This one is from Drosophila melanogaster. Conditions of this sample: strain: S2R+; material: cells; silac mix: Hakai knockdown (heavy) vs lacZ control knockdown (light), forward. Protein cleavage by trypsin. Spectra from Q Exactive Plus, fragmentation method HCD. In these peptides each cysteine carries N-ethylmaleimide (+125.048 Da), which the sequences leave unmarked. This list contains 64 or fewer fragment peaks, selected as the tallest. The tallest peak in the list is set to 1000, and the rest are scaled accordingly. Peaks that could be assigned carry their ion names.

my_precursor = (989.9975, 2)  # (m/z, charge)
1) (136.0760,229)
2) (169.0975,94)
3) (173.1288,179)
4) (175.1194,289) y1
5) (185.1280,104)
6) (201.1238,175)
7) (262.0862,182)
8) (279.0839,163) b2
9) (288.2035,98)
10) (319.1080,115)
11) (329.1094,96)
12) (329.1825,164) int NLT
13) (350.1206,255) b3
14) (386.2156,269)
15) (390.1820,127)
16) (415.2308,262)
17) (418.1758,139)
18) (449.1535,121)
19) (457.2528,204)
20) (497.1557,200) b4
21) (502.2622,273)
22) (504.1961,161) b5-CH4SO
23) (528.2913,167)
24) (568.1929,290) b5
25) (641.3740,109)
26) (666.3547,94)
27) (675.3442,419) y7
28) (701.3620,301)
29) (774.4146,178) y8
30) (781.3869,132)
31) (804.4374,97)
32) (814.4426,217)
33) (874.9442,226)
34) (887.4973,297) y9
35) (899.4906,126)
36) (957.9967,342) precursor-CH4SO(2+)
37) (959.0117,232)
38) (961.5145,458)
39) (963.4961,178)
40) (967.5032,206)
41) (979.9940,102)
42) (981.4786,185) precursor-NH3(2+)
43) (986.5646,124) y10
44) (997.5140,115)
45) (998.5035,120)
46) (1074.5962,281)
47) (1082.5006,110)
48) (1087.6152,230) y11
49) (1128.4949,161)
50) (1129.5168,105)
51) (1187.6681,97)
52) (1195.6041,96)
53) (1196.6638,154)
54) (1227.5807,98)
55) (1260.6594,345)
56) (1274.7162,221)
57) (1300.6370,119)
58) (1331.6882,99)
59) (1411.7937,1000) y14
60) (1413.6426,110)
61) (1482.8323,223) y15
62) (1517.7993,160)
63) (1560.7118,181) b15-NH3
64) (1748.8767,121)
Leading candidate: MM(ox)AM(ox)APNLTVLVGDTVGAR - weak, 55%; alternatively M(ox)MAM(ox)APNLTVLVGDTVGAR - weak, 45%
Positional isomers that this scan does not fully resolve.